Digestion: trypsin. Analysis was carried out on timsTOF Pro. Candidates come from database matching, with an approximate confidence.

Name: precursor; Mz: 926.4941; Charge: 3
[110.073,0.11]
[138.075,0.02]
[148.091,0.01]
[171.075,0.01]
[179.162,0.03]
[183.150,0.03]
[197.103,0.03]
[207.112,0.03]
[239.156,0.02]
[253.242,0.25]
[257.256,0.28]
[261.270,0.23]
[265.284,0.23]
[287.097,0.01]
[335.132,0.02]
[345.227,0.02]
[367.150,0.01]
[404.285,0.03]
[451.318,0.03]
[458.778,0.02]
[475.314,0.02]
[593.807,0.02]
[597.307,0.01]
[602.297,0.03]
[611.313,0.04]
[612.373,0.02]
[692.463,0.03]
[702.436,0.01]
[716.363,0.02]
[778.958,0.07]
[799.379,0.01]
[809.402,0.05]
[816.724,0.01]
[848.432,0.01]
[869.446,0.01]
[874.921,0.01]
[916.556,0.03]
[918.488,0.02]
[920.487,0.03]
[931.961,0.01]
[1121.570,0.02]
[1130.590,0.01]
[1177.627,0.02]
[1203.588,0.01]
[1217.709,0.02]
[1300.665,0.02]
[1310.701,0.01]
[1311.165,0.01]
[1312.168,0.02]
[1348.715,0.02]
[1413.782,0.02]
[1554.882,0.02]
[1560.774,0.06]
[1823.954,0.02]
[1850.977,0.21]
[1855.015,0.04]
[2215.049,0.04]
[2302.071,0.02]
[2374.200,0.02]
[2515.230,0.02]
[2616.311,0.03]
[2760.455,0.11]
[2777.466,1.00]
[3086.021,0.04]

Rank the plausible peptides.
  (+304.21)-VAHSFNC(+57.02)TPIEGMLSHQLK(+304.21), very high

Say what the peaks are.
451.32,y1 +K(+304.21)
692.46,y3 +QL
916.56,y5 +SH
458.78,y5++
1217.71,y8 +GML
778.96,y11++ +PIE
2374.20,y18
404.29,b1 +(+304.21)-V
475.31,b2 +A
612.37,b3 +H
611.31,b8++
716.36,b10++ +PI
1560.77,b11 +E
809.40,b12++ +G
874.92,b13++ +M
1203.59,b8-H2O
602.30,b8-H2O++
1300.67,b9-H2O
920.49,precursor-H2O+++
2777.47,precursor
110.07,immonium H

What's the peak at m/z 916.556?
The ion observed at m/z 916.556 is y5. It represents the last 5 residues (SHQLK), charge 1+.

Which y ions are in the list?
y1, y3, y5, y8, y11 and y18.

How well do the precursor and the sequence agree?
Theory gives m/z 926.4956; the error is then -1.6 ppm.